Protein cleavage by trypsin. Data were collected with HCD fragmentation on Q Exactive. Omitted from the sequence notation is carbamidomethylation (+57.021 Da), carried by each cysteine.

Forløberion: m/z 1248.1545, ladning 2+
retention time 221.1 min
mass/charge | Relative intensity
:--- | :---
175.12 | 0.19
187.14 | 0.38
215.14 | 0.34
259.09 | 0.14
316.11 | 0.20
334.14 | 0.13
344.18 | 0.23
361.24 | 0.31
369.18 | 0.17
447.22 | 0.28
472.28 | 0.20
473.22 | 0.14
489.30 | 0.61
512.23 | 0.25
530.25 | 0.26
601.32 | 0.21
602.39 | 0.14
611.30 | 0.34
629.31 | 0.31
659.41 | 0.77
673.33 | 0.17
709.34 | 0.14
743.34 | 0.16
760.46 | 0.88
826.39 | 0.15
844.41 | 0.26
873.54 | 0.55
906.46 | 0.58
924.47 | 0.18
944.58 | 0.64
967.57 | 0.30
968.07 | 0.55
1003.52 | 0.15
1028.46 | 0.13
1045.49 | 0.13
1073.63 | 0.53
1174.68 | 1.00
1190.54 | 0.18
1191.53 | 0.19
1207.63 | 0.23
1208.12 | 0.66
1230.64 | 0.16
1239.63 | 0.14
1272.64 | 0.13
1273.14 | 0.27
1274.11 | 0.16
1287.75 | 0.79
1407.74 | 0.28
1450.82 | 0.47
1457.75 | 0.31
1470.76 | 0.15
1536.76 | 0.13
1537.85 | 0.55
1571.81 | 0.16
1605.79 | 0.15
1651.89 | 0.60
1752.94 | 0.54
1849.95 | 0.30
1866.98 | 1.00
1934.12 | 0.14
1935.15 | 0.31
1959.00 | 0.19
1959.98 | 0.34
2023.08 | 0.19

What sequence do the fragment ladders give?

The 2+ precursor ion, m/z 1248.1545, has neutral mass 2494.294 Da.

y series | from C-terminus | start H2O + H+ (19.018):
y ion 361.24: +342.22 = an unresolved gap
y ion 489.30: +128.06 = Q
y ion 602.39: +113.09 = L/I
y ion 659.41: +57.02 = G
y ion 760.46: +101.05 = T
y ion 873.54: +113.08 = L/I
y ion 944.58: +71.04 = A
y ion 1073.63: +129.05 = E
y ion 1174.68: +101.05 = T
y ion 1287.75: +113.07 = L/I
y ion 1450.82: +163.07 = Y
y ion 1537.85: +87.03 = S
y ion 1651.89: +114.04 = N
y ion 1752.94: +101.05 = T
y ion 1866.98: +114.04 = N
y ion 2023.08: +156.10 = a mass that would fit R, or G + V
Gap between the last y ion and the whole peptide (MH+): 472.22 = an unresolved gap

The b ladder begins at 1.007 (a proton) and is read from the N-terminus:
b2 215.14: +214.13 = a mass that would fit L/I + T
b3 344.18: +129.04 = E
b4 473.22: +129.04 = E
b5 530.25: +57.03 = G
b6 629.31: +99.06 = V
b8 844.41: +215.10 = a mass that would fit N + T, or Q + S
b10 1045.49: +201.08 = a mass that would fit N + S

From these steps alone: {214.13}EEGVNTNSYLTEALTGLQ{342.22}. Any L could be I.

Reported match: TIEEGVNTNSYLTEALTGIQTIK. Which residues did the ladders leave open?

- TI: calculated 214.132, observed 214.13
- TIK: calculated 342.227, observed 342.22
Total: 2494.280 Da calculated, 2494.294 Da from the precursor.

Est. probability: 90%
Marked peaks: 1866.98 -> y17, 1174.68 -> y11, 760.46 -> y7, 1287.75 -> y12, 659.41 -> y6, 944.58 -> y9, 489.30 -> y4, 1651.89 -> y15, 1537.85 -> y14, 873.54 -> y8, 1752.94 -> y16, 1073.63 -> y10, 1450.82 -> y13, 187.14 -> a2, 215.14 -> b2, 611.30 -> b6-H2O, 629.31 -> b6, 361.24 -> y3, 1849.95 -> y17-NH3, 530.25 -> b5, 844.41 -> b8, 512.23 -> b5-H2O, 344.18 -> b3, 601.32 -> a6, 316.11 -> int EEG, 472.28 -> y4-NH3, 2023.08 -> y19, 1190.54 -> b11-H2O, 826.39 -> b8-H2O, 473.22 -> b4, 1239.63 -> parent-NH3++, 259.09 -> int EE, 602.39 -> y5, 1045.49 -> b10, 1028.46 -> b10-NH3